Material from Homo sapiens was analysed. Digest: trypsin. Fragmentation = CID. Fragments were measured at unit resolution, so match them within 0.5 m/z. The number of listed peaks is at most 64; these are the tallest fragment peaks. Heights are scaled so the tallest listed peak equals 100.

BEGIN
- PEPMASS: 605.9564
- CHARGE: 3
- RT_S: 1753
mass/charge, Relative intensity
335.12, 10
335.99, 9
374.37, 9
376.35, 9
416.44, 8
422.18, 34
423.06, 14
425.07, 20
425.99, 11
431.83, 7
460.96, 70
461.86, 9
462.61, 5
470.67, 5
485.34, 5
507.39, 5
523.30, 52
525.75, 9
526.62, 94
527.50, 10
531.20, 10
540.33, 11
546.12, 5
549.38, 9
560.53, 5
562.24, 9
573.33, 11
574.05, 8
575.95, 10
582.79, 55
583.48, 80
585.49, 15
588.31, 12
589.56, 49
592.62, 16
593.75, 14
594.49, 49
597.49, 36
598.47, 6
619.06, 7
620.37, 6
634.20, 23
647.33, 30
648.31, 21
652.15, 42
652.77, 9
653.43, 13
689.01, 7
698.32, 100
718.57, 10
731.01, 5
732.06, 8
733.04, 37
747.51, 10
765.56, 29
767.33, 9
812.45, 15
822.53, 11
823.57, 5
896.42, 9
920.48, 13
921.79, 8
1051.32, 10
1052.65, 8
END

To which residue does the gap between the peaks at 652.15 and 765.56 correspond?
A gap of 113.41 fits leucine or isoleucine (L/I), residue mass 113.08.

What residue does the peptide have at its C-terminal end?
Arginine, symbol R.

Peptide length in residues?
Its length is 14 residues.

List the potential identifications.
[TMT6plex]-NAGFTEAMLETSC[Carbamidomethyl]R
Estimated confidence: 0.99

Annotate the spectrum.
335.12 y2+, 422.18 y3+, 460.96 b7++, 523.30 y4+, 526.62 b8++, 574.05 b9-H2O++, 582.79 b9++, 634.20 y5-H2O+, 647.33 b10++, 652.15 y5+, 689.01 b11-H2O++, 698.32 b11++, 765.56 y6+, 812.45 b13-H2O++, 896.42 y7+, 920.48 b7+, 1051.32 b8+

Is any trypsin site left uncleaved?
Count: 0.

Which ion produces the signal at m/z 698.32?
Peak m/z 698.32 -> b11++: the first 11 residues (NAGFTEAMLET), charge 2+.